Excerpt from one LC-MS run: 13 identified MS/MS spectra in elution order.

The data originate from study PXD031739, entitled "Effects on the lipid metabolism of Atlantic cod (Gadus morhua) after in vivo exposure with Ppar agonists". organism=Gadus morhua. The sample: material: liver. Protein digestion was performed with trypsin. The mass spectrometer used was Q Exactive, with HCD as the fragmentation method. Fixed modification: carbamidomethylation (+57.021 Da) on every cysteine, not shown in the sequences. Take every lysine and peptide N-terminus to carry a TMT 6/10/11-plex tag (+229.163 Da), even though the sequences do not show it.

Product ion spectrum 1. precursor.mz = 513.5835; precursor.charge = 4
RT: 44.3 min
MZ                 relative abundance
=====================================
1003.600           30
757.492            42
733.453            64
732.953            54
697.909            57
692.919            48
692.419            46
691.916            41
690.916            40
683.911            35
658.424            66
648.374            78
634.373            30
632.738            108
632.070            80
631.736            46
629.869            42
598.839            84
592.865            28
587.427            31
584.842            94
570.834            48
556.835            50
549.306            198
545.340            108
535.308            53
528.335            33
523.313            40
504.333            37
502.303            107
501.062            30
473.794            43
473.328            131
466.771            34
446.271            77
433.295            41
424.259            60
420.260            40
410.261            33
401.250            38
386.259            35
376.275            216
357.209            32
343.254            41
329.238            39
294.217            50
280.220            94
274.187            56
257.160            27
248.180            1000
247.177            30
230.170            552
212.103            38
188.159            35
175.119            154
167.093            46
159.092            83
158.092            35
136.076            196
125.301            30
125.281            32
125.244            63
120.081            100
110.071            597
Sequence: KPNIYFKPK (confidence 90%)
PTMs: only the fixed ones
Monoisotopic mass: 2050.3114 Da
Annotated peaks:
* 120.081 = imm(F)
* 136.076 = imm(Y)
* 230.170 = intact tag
* 294.217 = b1++
* 376.275 = y1
* 473.328 = y2
* 587.427 = b1
* 732.953 = y8++
* 733.453 = y8++ isotope

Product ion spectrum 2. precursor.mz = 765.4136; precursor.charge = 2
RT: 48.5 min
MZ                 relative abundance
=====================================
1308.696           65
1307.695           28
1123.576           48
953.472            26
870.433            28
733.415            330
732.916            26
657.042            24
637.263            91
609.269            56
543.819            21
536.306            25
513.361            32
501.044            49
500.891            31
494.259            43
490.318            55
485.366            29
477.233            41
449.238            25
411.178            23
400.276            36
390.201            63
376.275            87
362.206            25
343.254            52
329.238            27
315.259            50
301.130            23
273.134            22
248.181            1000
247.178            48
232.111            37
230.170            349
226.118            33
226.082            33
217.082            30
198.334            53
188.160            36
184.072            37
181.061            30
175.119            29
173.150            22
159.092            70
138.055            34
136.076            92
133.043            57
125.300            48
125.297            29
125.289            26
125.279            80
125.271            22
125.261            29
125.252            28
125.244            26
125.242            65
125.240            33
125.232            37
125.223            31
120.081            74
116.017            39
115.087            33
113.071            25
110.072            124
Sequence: IGLM[Oxidation]GYNCK (confidence 90%)
PTMs: oxidation on M4
Monoisotopic mass: 1528.8148 Da
Annotated peaks:
* 133.043 = imm(C(cam))
* 136.076 = imm(Y)
* 230.170 = intact tag
* 315.259 = a1
* 343.254 = b1
* 376.275 = y1
* 400.276 = b2
* 485.366 = a3
* 513.361 = b3
* 536.306 = y2
* 733.415 = precursor-CH4SO++
* 870.433 = y5
* 953.472 = y6-CH4SO
* 1123.576 = y8-CH4SO

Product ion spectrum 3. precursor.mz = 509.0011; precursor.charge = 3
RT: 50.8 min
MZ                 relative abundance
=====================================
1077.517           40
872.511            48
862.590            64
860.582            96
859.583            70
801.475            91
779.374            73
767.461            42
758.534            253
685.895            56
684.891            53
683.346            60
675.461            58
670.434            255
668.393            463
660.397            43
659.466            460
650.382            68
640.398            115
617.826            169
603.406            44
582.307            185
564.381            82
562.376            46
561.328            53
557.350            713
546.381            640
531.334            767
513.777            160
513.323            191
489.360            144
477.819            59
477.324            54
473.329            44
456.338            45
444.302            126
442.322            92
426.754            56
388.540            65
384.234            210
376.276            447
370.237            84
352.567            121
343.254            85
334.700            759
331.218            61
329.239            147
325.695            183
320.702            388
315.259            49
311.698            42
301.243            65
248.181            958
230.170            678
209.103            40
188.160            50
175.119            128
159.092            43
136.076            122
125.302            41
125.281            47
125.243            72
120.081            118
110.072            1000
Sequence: TISHVVIGLK (confidence 99%)
PTMs: only the fixed ones
Monoisotopic mass: 1523.9805 Da
Annotated peaks:
* 110.072 = imm(H)
* 230.170 = intact tag
* 325.695 = b4-H2O++
* 331.218 = b1
* 334.700 = b4++
* 376.276 = y1
* 384.234 = b5++
* 444.302 = b2
* 489.360 = y2
* 513.323 = b3-H2O
* 531.334 = b3
* 546.381 = y3
* 640.398 = a4
* 650.382 = b4-H2O
* 659.466 = y4
* 668.393 = b4
* 758.534 = y5
* 767.461 = b5

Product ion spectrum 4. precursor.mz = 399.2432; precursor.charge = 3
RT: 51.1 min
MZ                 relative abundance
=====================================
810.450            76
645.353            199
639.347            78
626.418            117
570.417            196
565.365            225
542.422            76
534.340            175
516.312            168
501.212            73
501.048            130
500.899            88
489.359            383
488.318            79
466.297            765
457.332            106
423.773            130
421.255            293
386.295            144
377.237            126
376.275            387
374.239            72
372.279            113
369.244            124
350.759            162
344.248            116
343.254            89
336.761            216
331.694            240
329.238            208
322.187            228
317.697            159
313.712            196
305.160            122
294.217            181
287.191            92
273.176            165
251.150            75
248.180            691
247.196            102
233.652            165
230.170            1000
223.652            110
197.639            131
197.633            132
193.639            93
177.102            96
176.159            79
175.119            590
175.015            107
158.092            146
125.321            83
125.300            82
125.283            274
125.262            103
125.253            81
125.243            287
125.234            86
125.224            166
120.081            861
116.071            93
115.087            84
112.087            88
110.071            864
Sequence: RFEIVFR (confidence 99%)
PTMs: only the fixed ones
Monoisotopic mass: 1194.7076 Da
Annotated peaks:
* 112.087 = imm(R-NH3)
* 120.081 = imm(F)
* 158.092 = y1-NH3
* 175.119 = y1
* 193.639 = b1++
* 230.170 = intact tag
* 305.160 = y2-NH3
* 322.187 = y2
* 331.694 = b3++
* 421.255 = y3
* 516.312 = b2-NH3
* 534.340 = y4
* 645.353 = b3-NH3
* 810.450 = y6

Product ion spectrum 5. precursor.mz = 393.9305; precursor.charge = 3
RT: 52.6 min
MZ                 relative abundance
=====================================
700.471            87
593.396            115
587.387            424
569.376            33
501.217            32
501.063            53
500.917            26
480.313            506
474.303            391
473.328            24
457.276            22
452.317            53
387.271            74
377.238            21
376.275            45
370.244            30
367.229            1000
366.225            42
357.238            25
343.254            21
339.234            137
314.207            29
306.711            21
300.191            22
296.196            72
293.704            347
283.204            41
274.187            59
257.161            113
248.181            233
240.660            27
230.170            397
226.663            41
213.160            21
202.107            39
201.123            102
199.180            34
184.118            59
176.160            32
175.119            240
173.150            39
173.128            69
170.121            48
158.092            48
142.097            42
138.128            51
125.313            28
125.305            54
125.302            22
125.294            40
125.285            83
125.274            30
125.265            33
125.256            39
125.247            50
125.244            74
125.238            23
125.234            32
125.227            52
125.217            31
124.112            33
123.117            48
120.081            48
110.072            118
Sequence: HILLSLVR (confidence 99%)
PTMs: only the fixed ones
Monoisotopic mass: 1178.7702 Da
Annotated peaks:
* 110.072 = imm(H)
* 158.092 = y1-NH3
* 173.128 = internal LS-CO
* 175.119 = y1
* 184.118 = b1++
* 201.123 = internal LS
* 213.160 = internal LV
* 230.170 = intact tag
* 240.660 = b2++
* 257.161 = y2-NH3
* 274.187 = y2
* 296.196 = internal LLS-H2O
* 300.191 = internal SLV
* 314.207 = internal LLS
* 339.234 = a1
* 367.229 = b1
* 370.244 = y3-NH3
* 387.271 = y3
* 452.317 = a2
* 457.276 = y4-NH3
* 474.303 = y4
* 480.313 = b2
* 569.376 = y5-H2O
* 587.387 = y5
* 593.396 = b3
* 700.471 = y6

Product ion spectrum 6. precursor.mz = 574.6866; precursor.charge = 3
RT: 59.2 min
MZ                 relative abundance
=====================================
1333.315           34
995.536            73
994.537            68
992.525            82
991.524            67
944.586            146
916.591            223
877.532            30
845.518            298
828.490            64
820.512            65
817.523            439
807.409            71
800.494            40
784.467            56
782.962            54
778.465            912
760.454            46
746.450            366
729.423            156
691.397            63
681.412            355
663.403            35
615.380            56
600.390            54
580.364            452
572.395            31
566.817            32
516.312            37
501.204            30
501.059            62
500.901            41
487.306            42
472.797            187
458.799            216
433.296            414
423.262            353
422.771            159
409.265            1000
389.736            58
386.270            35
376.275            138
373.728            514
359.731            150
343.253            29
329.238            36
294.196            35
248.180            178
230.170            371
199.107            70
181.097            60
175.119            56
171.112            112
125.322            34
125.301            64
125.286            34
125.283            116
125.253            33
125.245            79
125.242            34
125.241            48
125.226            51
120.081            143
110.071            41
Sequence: RFVNVVPTFGK (confidence 99%)
PTMs: only the fixed ones
Monoisotopic mass: 1721.0394 Da
Annotated peaks:
* 120.081 = imm(F)
* 171.112 = internal PT-CO
* 181.097 = internal PT-H2O
* 199.107 = internal PT
* 230.170 = intact tag
* 373.728 = b4++
* 376.275 = y1
* 386.270 = b1
* 389.736 = y5++
* 423.262 = b5++
* 433.296 = y2
* 472.797 = b6++
* 516.312 = b2-NH3
* 580.364 = y3
* 615.380 = b3-NH3
* 663.403 = y4-H2O
* 681.412 = y4
* 729.423 = b4-NH3
* 746.450 = b4
* 760.454 = y5-H2O
* 778.465 = y5
* 817.523 = a5
* 828.490 = b5-NH3
* 845.518 = b5
* 877.532 = y6
* 916.591 = a6
* 944.586 = b6

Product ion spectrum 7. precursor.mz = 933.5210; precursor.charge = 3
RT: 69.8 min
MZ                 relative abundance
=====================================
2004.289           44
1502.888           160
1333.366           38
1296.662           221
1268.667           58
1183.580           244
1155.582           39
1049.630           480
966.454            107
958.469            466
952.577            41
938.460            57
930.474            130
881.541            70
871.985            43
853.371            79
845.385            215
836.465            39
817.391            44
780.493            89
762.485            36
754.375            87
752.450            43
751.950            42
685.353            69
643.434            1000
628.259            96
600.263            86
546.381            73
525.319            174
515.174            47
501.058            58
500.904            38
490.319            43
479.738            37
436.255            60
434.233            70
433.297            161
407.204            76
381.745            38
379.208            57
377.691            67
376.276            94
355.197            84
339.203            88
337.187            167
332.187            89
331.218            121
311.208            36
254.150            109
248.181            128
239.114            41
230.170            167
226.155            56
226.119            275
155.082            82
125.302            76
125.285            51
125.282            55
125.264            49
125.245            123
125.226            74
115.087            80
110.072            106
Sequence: TPPCCLPQIPGVTVPATHPIGK (confidence 99%)
PTMs: only the fixed ones
Monoisotopic mass: 2797.5389 Da
Annotated peaks:
* 110.072 = imm(H)
* 155.082 = internal PG
* 226.119 = internal PQ
* 230.170 = intact tag
* 239.114 = internal TH
* 254.150 = internal PGV
* 331.218 = b1
* 339.203 = internal LPQ
* 355.197 = internal PGVT
* 376.276 = y1
* 407.204 = internal PATH
* 433.297 = y2
* 436.255 = internal PQIP
* 515.174 = internal PPCC
* 525.319 = b3
* 546.381 = y3
* 628.259 = internal PPCCL
* 643.434 = y4
* 685.353 = b4
* 751.950 = y13++
* 752.450 = y13++ isotope
* 780.493 = y5
* 817.391 = a5
* 845.385 = b5
* 881.541 = y6
* 930.474 = a6
* 952.577 = y7
* 958.469 = b6
* 1049.630 = y8
* 1155.582 = a8
* 1183.580 = b8
* 1268.667 = a9
* 1296.662 = b9
* 1502.888 = y13

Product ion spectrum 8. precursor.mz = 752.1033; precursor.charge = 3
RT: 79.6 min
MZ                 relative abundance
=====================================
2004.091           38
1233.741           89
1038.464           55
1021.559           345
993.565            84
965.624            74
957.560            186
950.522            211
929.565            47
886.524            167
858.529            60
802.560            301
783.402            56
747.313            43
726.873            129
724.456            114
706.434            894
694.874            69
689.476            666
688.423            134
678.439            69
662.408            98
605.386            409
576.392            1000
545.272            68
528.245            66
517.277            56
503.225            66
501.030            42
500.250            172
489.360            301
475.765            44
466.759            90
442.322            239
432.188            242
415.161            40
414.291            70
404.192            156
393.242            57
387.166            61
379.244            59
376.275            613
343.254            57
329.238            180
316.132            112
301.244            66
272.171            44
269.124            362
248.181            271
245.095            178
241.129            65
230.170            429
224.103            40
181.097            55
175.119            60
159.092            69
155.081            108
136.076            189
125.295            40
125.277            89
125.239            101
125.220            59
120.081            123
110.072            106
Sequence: VLYTPM[Oxidation]APGNYLISIK (confidence 99%)
PTMs: oxidation on M6
Monoisotopic mass: 2253.2849 Da
Annotated peaks:
* 136.076 = imm(Y)
* 155.081 = internal PG
* 230.170 = intact tag
* 245.095 = internal PM[Oxidation]
* 269.124 = internal PGN
* 301.244 = a1
* 316.132 = internal PM[Oxidation]A
* 329.238 = b1
* 376.275 = y1
* 432.188 = internal PGNY
* 442.322 = b2
* 489.360 = y2
* 545.272 = internal PGNYL
* 576.392 = y3
* 605.386 = b3
* 678.439 = a4
* 688.423 = b4-H2O
* 689.476 = y4
* 706.434 = b4
* 802.560 = y5
* 886.524 = b6-CH4SO
* 950.522 = b6
* 957.560 = b7-CH4SO
* 965.624 = y6
* 993.565 = a7
* 1021.559 = b7
* 1233.741 = y9

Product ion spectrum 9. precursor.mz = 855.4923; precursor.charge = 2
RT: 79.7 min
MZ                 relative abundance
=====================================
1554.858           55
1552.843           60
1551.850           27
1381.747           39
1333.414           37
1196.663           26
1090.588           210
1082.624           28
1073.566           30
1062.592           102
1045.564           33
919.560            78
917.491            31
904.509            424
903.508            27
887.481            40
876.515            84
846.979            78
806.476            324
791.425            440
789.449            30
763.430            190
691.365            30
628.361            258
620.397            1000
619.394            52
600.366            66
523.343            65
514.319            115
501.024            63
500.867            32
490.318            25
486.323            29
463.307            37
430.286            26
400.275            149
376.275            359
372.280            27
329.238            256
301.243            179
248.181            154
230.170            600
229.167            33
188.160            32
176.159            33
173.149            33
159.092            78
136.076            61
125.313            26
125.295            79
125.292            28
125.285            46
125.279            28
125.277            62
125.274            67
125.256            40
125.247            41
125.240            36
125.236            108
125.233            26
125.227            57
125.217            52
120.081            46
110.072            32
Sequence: VANNYLWPFK (confidence 99%)
PTMs: only the fixed ones
Monoisotopic mass: 1708.9707 Da
Annotated peaks:
* 120.081 = imm(F)
* 136.076 = imm(Y)
* 159.092 = imm(W)
* 230.170 = intact tag
* 301.243 = a1
* 329.238 = b1
* 372.280 = a2
* 376.275 = y1
* 400.275 = b2
* 486.323 = a3
* 514.319 = b3
* 523.343 = y2
* 600.366 = a4
* 620.397 = y3
* 628.361 = b4
* 763.430 = a5
* 789.449 = y4-NH3
* 791.425 = b5
* 806.476 = y4
* 846.979 = precursor-NH3++
* 876.515 = a6
* 887.481 = b6-NH3
* 904.509 = b6
* 919.560 = y5
* 1062.592 = a7
* 1073.566 = b7-NH3
* 1082.624 = y6
* 1090.588 = b7
* 1196.663 = y7
* 1381.747 = y9

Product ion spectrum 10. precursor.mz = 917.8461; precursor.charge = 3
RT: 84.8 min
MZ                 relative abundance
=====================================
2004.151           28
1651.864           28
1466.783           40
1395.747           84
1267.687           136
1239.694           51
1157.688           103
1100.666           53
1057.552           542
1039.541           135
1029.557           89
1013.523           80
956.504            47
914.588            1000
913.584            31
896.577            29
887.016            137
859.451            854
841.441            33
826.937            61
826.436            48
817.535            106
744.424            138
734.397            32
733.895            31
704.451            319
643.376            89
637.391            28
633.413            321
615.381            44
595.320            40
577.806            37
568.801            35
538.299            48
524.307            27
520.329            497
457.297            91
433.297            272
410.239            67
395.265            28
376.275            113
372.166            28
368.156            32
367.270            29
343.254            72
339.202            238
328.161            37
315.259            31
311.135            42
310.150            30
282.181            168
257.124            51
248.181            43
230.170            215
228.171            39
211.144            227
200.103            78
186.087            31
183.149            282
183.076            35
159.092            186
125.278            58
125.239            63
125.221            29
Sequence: LNWTDPTPIQAQGWPLALSGK (confidence 99%)
PTMs: only the fixed ones
Monoisotopic mass: 2750.5161 Da
Annotated peaks:
* 159.092 = imm(W)
* 183.149 = internal PI-CO
* 186.087 = internal QG
* 200.103 = internal QA
* 211.144 = internal PI
* 230.170 = intact tag
* 257.124 = internal AQG
* 282.181 = internal PLA
* 315.259 = a1
* 328.161 = internal QAQ
* 339.202 = internal PIQ
* 343.254 = b1
* 372.166 = internal QGW
* 376.275 = y1
* 395.265 = internal PLAL
* 410.239 = internal PIQA
* 433.297 = y2
* 457.297 = b2
* 520.329 = y3
* 538.299 = internal PIQAQ
* 595.320 = internal PIQAQG
* 615.381 = a3
* 633.413 = y4
* 643.376 = b3
* 704.451 = y5
* 744.424 = b4
* 817.535 = y6
* 841.441 = b5-H2O
* 859.451 = b5
* 896.577 = y7-H2O
* 914.588 = y7
* 956.504 = b6
* 1029.557 = a7
* 1039.541 = b7-H2O
* 1057.552 = b7
* 1100.666 = y8
* 1157.688 = y9
* 1239.694 = a9
* 1267.687 = b9
* 1395.747 = b10
* 1466.783 = b11
* 1651.864 = b13

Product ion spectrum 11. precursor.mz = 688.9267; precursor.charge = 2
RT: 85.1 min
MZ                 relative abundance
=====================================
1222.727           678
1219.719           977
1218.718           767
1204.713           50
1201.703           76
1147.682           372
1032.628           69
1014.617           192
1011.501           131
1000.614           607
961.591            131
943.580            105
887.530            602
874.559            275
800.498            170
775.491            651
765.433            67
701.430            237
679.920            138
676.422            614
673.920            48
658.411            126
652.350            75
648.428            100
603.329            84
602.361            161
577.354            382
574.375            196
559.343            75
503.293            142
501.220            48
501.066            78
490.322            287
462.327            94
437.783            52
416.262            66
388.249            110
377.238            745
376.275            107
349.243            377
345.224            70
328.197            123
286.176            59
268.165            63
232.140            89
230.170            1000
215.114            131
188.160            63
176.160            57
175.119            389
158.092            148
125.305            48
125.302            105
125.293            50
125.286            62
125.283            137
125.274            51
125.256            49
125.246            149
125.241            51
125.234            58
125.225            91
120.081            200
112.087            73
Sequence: FLSVVVSALGR (confidence 99%)
PTMs: only the fixed ones
Monoisotopic mass: 1375.8390 Da
Annotated peaks:
* 112.087 = imm(R-NH3)
* 120.081 = imm(F)
* 158.092 = y1-NH3
* 175.119 = y1
* 215.114 = y2-NH3
* 230.170 = intact tag
* 232.140 = y2
* 268.165 = internal SVV-H2O
* 286.176 = internal SVV
* 328.197 = y3-NH3
* 345.224 = y3
* 349.243 = a1
* 377.238 = b1
* 416.262 = y4
* 462.327 = a2
* 490.322 = b2
* 503.293 = y5
* 559.343 = b3-H2O
* 577.354 = b3
* 602.361 = y6
* 648.428 = a4
* 658.411 = b4-H2O
* 676.422 = b4
* 679.920 = precursor-H2O++
* 701.430 = y7
* 775.491 = b5
* 800.498 = y8
* 874.559 = b6
* 887.530 = y9
* 943.580 = b7-H2O
* 961.591 = b7
* 1000.614 = y10
* 1014.617 = b8-H2O
* 1032.628 = b8

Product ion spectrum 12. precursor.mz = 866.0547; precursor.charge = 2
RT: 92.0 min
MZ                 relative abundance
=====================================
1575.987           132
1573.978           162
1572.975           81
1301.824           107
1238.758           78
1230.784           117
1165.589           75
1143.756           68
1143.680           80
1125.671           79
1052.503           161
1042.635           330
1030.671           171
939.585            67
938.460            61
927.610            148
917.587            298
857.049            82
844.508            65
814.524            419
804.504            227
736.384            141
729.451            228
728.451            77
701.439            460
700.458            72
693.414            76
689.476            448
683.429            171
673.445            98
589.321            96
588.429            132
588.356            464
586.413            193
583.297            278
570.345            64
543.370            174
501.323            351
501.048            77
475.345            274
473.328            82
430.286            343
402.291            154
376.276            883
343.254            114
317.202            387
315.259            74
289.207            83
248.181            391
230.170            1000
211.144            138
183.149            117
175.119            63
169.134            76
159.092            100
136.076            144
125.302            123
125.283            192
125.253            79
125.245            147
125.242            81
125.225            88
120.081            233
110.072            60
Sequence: SIASLILDTLVK (confidence 99%)
PTMs: only the fixed ones
Monoisotopic mass: 1730.0959 Da
Annotated peaks:
* 230.170 = intact tag
* 289.207 = a1
* 317.202 = b1
* 376.276 = y1
* 402.291 = a2
* 430.286 = b2
* 473.328 = a3
* 475.345 = y2
* 501.323 = b3
* 570.345 = b4-H2O
* 588.356 = b4
* 588.429 = y3
* 673.445 = a5
* 683.429 = b5-H2O
* 689.476 = y4
* 701.439 = b5
* 804.504 = y5
* 814.524 = b6
* 857.049 = precursor-H2O++
* 917.587 = y6
* 927.610 = b7
* 1030.671 = y7
* 1042.635 = b8
* 1125.671 = b9-H2O
* 1143.680 = b9
* 1143.756 = y8
* 1230.784 = y9
* 1238.758 = b10-H2O
* 1301.824 = y10
Likely interfering peptide: SSFQGMANLIVMELGSNPLK [z=3] - y3 586.413, y4 700.458, b5 736.384, y6 844.508, b7 938.460, b8 1052.503, b9 1165.589

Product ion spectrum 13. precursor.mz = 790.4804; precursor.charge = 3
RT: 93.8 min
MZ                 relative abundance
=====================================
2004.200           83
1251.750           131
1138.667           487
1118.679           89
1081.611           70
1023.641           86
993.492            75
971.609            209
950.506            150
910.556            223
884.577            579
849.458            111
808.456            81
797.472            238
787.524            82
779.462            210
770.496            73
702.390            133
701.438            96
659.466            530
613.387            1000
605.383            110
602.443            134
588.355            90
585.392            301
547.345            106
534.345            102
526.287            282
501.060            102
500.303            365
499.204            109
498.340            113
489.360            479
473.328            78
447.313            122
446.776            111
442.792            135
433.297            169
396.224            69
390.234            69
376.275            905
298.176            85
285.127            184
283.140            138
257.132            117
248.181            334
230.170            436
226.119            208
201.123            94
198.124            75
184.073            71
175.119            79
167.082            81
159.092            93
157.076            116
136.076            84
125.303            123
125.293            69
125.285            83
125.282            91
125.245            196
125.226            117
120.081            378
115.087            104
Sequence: VGNIPSLLDLFSPQGLIK (confidence 99%)
PTMs: only the fixed ones
Monoisotopic mass: 2368.4136 Da
Annotated peaks:
* 120.081 = imm(F)
* 198.124 = internal PQ-CO
* 201.123 = internal SL
* 226.119 = internal PQ
* 230.170 = intact tag
* 283.140 = internal PQG
* 298.176 = internal IPS
* 376.275 = y1
* 396.224 = internal PQGL
* 442.792 = y6++
* 489.360 = y2
* 500.303 = b3
* 526.287 = internal PSLLD
* 585.392 = a4
* 602.443 = y3
* 613.387 = b4
* 659.466 = y4
* 770.496 = y5-NH3
* 779.462 = b6-H2O
* 787.524 = y5
* 797.472 = b6
* 884.577 = y6
* 910.556 = b7
* 971.609 = y7
* 1023.641 = b8
* 1118.679 = y8
* 1138.667 = b9
* 1251.750 = b10